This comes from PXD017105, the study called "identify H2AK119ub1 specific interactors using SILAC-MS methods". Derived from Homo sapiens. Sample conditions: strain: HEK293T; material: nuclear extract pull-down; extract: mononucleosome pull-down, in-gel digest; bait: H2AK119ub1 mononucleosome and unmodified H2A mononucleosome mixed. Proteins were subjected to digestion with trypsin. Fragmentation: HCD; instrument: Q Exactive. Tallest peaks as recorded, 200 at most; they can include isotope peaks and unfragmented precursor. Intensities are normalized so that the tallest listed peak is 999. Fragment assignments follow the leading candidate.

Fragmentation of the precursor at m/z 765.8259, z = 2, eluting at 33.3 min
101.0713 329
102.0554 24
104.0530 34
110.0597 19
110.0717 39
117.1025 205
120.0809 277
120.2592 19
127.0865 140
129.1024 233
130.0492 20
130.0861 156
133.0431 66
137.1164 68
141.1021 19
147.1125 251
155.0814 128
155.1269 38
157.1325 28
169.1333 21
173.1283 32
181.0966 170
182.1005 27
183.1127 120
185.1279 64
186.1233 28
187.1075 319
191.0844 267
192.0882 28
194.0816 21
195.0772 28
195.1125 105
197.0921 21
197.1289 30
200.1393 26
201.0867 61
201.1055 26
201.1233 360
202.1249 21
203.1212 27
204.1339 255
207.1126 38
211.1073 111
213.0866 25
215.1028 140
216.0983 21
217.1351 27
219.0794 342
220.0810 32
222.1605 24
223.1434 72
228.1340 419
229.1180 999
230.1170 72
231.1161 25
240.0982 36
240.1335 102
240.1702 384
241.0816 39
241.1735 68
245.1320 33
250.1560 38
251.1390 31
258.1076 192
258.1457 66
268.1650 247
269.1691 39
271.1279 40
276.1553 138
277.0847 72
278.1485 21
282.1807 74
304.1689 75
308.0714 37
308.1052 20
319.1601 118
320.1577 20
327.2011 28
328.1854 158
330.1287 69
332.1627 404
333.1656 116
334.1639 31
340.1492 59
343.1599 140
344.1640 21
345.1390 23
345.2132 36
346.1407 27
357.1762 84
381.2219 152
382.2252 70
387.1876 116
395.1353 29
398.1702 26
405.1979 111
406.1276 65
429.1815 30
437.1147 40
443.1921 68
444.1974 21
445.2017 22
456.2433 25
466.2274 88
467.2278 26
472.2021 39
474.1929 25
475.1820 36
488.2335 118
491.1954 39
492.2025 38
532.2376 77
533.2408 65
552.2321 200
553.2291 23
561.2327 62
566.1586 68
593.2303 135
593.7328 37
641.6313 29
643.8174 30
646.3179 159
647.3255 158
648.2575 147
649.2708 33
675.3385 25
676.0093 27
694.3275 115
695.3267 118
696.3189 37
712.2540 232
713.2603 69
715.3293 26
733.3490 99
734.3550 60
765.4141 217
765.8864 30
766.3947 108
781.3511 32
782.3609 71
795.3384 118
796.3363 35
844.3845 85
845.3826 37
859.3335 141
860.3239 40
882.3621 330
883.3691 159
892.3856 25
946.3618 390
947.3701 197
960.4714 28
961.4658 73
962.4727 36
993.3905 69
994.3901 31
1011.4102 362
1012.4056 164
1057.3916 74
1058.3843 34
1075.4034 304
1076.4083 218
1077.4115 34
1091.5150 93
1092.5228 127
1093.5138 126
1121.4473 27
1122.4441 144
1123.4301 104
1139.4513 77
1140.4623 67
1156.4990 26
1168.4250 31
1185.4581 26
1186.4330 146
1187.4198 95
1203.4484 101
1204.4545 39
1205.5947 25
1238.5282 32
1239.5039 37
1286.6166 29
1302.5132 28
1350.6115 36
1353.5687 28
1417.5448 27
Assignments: 147.1125 (y1 +K), 276.1553 (y2 +E), 405.1979 (y3 +E), 552.2321 (y4 +M[Oxidation]), 712.2540 (y5 +C[Carbamidomethyl]), 859.3335 (y6 +F), 946.3618 (y7 +S), 1075.4034 (y8 +E), 1417.5448 (y11 +DVQ), 229.1180 (b2 +ID), 328.1854 (b3 +V), 456.2433 (b4 +Q), 129.1024 (y1-H2O), 130.0861 (y1-NH3), 258.1457 (y2-H2O), 387.1876 (y3-H2O), 488.2335 (y4-CH4SO), 882.3621 (y7-CH4SO), 1011.4102 (y8-CH4SO), 1057.3916 (y8-H2O), 1185.4581 (y9-H2O), 1186.4330 (y9-NH3), 593.2303 (y9-H2O++), 1238.5282 (y10-CH4SO), 211.1073 (b2-H2O), 201.1233 (a2), 343.1599 (int(DVQ)), 345.1390 (int(QES)), 357.1762 (int(VQE)), 395.1353 (int(SFC[Carbamidomethyl])), 406.1276 (int(M[Oxidation]EE)), 437.1147 (int(C[Carbamidomethyl]M[Oxidation]E)), 472.2021 (int(DVQE)), 566.1586 (int(C[Carbamidomethyl]M[Oxidation]EE)), 101.0713 (Q immonium), 102.0554 (E immonium), 104.0530 (M immonium), 120.0809 (F immonium), 133.0431 (C(cam) immonium), 202.1249 (a2 isotope), 344.1640 (int(DVQ) isotope), 593.7328 (y9-H2O++ isotope), 713.2603 (y5 isotope), 883.3691 (y7-CH4SO isotope), 947.3701 (y7 isotope), 1012.4056 (y8-CH4SO isotope), 1076.4083 (y8 isotope), 1077.4115 (y8 2nd isotope)
ID: IDVQESFC[Carbamidomethyl]M[Oxidation]EEK (confidence 0.99)
Mods: carbamidomethylation on C8 and oxidation on M9
Precursor mass error: -0.4 ppm
Share of listed intensity explained: 42%
Backbone bonds with an ion: 11 of 11
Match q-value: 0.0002
Species: Homo sapiens
Precursor neutral mass: 1529.637 Da